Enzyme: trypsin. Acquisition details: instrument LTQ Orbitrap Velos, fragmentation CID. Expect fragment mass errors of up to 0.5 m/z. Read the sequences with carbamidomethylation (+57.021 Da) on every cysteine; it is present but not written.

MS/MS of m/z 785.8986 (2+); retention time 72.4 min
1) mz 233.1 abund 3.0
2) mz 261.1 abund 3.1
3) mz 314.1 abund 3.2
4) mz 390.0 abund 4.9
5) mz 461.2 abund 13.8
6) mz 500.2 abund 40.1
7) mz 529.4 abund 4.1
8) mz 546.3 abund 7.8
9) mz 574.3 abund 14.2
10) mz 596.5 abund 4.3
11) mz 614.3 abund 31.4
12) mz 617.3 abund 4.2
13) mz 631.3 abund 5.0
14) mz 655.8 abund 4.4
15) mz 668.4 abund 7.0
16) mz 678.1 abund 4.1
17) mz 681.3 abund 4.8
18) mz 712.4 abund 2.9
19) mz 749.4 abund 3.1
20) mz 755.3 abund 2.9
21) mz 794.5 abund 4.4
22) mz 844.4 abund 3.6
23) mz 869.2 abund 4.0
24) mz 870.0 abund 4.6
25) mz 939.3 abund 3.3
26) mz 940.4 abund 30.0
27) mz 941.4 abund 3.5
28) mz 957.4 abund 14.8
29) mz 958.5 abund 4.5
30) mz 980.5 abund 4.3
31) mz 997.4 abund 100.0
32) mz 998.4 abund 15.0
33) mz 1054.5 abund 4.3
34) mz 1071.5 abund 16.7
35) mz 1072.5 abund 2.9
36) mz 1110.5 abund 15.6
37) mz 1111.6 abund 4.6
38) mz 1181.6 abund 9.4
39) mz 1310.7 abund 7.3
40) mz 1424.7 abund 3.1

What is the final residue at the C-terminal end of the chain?
Lysine, written K.

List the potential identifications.
FIEALGYYNPQQK
Confidence: 0.99

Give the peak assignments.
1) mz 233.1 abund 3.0 a2
2) mz 261.1 abund 3.1 b2
3) mz 314.1 abund 3.2 ?
4) mz 390.0 abund 4.9 b3
5) mz 461.2 abund 13.8 b4
6) mz 500.2 abund 40.1 y4
7) mz 529.4 abund 4.1 ?
8) mz 546.3 abund 7.8 a5
9) mz 574.3 abund 14.2 b5
10) mz 596.5 abund 4.3 ?
11) mz 614.3 abund 31.4 y5
12) mz 617.3 abund 4.2 ?
13) mz 631.3 abund 5.0 b6
14) mz 655.8 abund 4.4 y11(2+)
15) mz 668.4 abund 7.0 ?
16) mz 678.1 abund 4.1 ?
17) mz 681.3 abund 4.8 ?
18) mz 712.4 abund 2.9 y12(2+)
19) mz 749.4 abund 3.1 ?
20) mz 755.3 abund 2.9 ?
21) mz 794.5 abund 4.4 b7
22) mz 844.4 abund 3.6 ?
23) mz 869.2 abund 4.0 ?
24) mz 870.0 abund 4.6 ?
25) mz 939.3 abund 3.3 b8-H2O
26) mz 940.4 abund 30.0 y7
27) mz 941.4 abund 3.5 y7+i
28) mz 957.4 abund 14.8 b8
29) mz 958.5 abund 4.5 b8+i
30) mz 980.5 abund 4.3 y8-NH3
31) mz 997.4 abund 100.0 y8
32) mz 998.4 abund 15.0 y8+i
33) mz 1054.5 abund 4.3 b9-NH3
34) mz 1071.5 abund 16.7 b9
35) mz 1072.5 abund 2.9 b9+i
36) mz 1110.5 abund 15.6 y9
37) mz 1111.6 abund 4.6 y9+i
38) mz 1181.6 abund 9.4 y10
39) mz 1310.7 abund 7.3 y11
40) mz 1424.7 abund 3.1 b12